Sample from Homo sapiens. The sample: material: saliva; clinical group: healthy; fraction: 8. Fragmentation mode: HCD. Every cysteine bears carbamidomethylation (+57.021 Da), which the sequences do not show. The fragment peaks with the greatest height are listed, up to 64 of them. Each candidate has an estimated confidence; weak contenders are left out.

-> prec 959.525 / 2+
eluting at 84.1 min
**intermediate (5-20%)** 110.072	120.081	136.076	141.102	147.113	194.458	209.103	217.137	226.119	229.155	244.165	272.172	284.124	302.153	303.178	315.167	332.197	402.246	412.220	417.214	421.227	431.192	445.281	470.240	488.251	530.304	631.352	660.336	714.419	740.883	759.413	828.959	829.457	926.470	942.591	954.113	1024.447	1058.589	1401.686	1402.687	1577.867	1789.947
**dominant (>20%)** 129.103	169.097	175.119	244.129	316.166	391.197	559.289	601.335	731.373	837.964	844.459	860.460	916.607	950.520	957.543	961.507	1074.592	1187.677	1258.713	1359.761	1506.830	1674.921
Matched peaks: y1 +R = 175.12, y2 +Q = 303.18, y3 +V = 402.25, y4 +Q = 530.30, y5 +T = 631.35, y6 +Q = 759.41, y7 +T = 860.46, y8 +T = 961.51, y9 +L = 1074.59, y10 +L = 1187.68, y11 +A = 1258.71, y12 +T = 1359.76, y13 +F = 1506.83, y14 +A = 1577.87, y15 +P = 1674.92, y15 2+ = 837.96, y16 +D = 1789.95, b2 +KD = 244.13, b4 +PA = 412.22, b5 +F = 559.29, b6 +T = 660.34, b7 +A = 731.37, b8 +L = 844.46, b9 +L = 957.54, b10 +T = 1058.59, y15-H2O 2+ = 828.96, y15-NH3 2+ = 829.46, b2-H2O = 226.12, precursor-H2O 2+ = 950.52, int(PA-CO) = 141.10, int(PA) = 169.10, int(DPA) = 284.12, int(PAF) = 316.17, int(AFTA) = 391.20, int(PAFT) = 417.21, int(DPAF) = 431.19, int(PAFTA) = 488.25, int(PAFTAL) = 601.34, F immonium = 120.08
Candidate peptides: {"KDPAFTALLTTQTQVQR": 0.99}
PTMs: none
Molecular formula: C84H140N24O27
Share of listed intensity explained: 78%
Residues whose order the peaks leave open: none